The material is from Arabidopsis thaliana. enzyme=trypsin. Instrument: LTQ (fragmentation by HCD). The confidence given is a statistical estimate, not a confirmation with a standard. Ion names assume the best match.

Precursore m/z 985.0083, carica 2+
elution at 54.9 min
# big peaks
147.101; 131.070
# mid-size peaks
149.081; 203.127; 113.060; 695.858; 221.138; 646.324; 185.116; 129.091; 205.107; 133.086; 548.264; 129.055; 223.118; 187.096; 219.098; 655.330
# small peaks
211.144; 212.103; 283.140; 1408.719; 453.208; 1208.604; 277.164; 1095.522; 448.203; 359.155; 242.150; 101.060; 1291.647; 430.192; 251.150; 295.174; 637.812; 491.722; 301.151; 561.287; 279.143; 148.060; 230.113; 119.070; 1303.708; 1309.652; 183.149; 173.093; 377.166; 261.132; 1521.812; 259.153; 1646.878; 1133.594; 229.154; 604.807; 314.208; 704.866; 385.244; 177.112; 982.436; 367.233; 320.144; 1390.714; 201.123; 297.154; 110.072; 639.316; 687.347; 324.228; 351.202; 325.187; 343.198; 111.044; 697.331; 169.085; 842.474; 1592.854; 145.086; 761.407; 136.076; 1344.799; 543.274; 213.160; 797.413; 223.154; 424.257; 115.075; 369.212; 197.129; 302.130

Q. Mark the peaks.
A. 148.060: y1 +E, 219.098: y2 +A, 320.144: y3 +T, 377.166: y4 +G, 448.203: y5 +A, 561.287: y6 +I, 761.407: y8 +TV, 251.150: b2 +HL, 453.208: b4 +SD, 697.331: b6 +PF, 982.436: b9 +GNN, 491.722: b9++, 1095.522: b10 +L, 548.264: b10++, 1208.604: b11 +L, 604.807: b11++, 1309.652: b12 +T, 655.330: b12++, 1408.719: b13 +V, 704.866: b13++, 1521.812: b14 +I, 1592.854: b15 +A, 359.155: y4-H2O, 430.192: y5-H2O, 543.274: y6-H2O, 1291.647: b12-H2O, 646.324: b12-H2O++, 1390.714: b13-H2O, 695.858: b13-H2O++, 223.154: a2, 212.103: internal AGT-H2O, 230.113: internal AGT, 242.150: internal IAG, 301.151: internal AGTA, 314.208: internal LTV, 343.198: internal IAGT, 385.244: internal TVIA, 110.072: Imm-H

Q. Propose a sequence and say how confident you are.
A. HLSDPFGNNLLTVIAGTAE (prob. 99%)

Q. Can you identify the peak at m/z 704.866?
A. m/z 704.866 = b13++; the first 13 residues (HLSDPFGNNLLTV), charge 2+.

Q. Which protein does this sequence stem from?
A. Chlorophyll a-b binding protein CP26, chloroplastic (LHCB5, Q9XF89), residues 257 to 275; number of other genes with the same peptide: 2.